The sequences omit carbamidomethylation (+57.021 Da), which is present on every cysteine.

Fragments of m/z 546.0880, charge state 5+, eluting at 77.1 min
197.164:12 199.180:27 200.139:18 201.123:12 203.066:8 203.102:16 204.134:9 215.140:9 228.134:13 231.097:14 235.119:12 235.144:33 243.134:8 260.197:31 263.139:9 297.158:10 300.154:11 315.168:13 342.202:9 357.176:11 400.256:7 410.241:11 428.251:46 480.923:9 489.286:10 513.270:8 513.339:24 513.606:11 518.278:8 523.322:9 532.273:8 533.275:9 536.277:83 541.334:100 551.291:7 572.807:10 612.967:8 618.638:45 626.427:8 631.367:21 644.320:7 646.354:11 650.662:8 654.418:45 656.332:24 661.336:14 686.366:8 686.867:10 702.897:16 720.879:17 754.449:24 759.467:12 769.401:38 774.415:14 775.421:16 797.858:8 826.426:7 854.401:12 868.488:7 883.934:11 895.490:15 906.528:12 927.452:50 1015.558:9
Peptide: no reliable match
Neutral mass: 2725.404 Da

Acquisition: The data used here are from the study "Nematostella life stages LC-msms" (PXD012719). The biological material was derived from Nematostella vectensis. Proteins were subjected to digestion with trypsin. Acquired on Q Exactive with HCD.